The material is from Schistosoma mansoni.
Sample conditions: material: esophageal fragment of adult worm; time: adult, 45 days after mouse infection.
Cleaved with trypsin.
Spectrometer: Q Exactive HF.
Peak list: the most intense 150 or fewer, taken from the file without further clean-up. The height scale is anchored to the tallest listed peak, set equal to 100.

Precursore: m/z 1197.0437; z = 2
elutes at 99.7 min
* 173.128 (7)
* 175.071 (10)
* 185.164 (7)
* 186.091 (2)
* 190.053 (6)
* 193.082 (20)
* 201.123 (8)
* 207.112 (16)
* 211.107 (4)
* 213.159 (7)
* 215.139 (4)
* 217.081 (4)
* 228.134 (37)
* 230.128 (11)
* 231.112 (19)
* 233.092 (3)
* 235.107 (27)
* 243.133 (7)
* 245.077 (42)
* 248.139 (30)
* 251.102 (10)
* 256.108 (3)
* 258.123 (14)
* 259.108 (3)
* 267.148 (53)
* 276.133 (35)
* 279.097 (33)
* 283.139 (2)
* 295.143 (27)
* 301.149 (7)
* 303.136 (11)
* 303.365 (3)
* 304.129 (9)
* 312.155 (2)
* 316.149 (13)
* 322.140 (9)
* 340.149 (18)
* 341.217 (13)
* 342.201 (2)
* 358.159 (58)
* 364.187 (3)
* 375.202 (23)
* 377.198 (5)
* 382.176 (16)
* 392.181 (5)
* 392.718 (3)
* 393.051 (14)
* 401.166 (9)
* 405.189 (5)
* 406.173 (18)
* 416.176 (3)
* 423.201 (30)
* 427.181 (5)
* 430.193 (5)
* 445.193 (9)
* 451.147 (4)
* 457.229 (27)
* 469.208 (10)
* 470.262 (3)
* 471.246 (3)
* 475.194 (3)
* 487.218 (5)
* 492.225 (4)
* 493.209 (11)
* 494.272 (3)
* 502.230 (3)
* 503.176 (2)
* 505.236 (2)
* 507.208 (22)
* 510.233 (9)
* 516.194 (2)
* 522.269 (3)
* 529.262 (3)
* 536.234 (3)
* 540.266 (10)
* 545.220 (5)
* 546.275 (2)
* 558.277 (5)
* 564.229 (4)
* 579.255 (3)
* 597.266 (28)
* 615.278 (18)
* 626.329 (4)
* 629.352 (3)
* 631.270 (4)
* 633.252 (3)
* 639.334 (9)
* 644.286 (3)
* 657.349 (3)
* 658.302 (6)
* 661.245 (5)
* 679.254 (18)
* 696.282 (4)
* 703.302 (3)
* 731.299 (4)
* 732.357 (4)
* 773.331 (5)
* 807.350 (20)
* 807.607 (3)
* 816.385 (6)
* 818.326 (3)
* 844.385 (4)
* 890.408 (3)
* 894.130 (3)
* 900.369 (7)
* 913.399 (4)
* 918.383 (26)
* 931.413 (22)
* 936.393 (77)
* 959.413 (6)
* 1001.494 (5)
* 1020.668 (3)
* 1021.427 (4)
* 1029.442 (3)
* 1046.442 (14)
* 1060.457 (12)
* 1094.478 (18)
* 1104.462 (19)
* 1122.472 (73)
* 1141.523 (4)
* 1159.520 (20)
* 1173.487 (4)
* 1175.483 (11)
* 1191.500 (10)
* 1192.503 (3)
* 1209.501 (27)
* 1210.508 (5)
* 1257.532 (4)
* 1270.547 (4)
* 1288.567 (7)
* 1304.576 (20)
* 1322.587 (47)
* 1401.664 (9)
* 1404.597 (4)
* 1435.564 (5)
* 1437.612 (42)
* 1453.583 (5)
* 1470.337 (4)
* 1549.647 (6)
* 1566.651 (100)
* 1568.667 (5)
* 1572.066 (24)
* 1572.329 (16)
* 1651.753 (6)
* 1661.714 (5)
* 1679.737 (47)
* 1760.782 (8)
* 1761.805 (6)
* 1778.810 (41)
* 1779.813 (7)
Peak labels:
* 173.128 = internal SI-28
* 175.071 = y2-18
* 185.164 = internal LV-28
* 193.082 = y2
* 201.123 = internal SI
* 207.112 = internal FS-28
* 213.159 = internal LV
* 215.139 = internal EL-28
* 217.081 = internal DE-28
* 228.134 = internal VQ
* 235.107 = internal FS
* 243.133 = internal EL
* 245.077 = internal DE
* 248.139 = internal QF-28
* 251.102 = a2
* 267.148 = internal FF-28
* 276.133 = internal QF
* 279.097 = b2
* 295.143 = internal FF
* 301.149 = internal GDK
* 316.149 = internal SID
* 322.140 = y3-18
* 340.149 = y3
* 341.217 = internal LVQ
* 342.201 = internal ELV
* 358.159 = internal IDE
* 364.187 = a3
* 375.202 = internal VQF
* 382.176 = internal FFS
* 392.181 = b3
* 401.166 = internal DLDG
* 416.176 = internal DGDK
* 423.201 = internal QFF
* 430.193 = internal GDKE
* 445.193 = internal SIDE
* 457.229 = internal DELV
* 469.208 = y4-18
* 470.262 = internal ELVQ
* 471.246 = internal IDEL
* 487.218 = y4
* 502.230 = internal WSID
* 507.208 = b4
* 510.233 = internal QFFS
* 522.269 = internal VQFF
* 536.234 = a5
* 564.229 = b5
* 597.266 = y5-18
* 615.278 = y5
* 661.245 = b6-18
* 679.254 = b6
* 807.350 = b7
* 918.383 = b8-18
* 936.393 = b8
* 1094.478 = a9
* 1104.462 = b9-18
* 1122.472 = b9
* 1191.500 = b10-18
* 1192.503 = b10-18 iso1
* 1209.501 = b10
* 1210.508 = b10 iso1
* 1304.576 = b11-18
* 1322.587 = b11
* 1437.612 = b12
* 1566.651 = b13
* 1651.753 = a14
* 1679.737 = b14
* 1778.810 = b15
* 1779.813 = b15 iso1
Peptide candidates:
* YDLDGDKEWSIDELVQFFSS, almost certain
Mods: none; Calculated monoisotopic mass: 2392.0747 Da; Precursor error: -0.8 ppm; Explained intensity: 73%; Cleavages seen: 17 of 19; Protein match: Putative calmodulin (CaM) (G4VR84); Organism: Schistosoma mansoni; Residues the ladder does not order: Y1-D2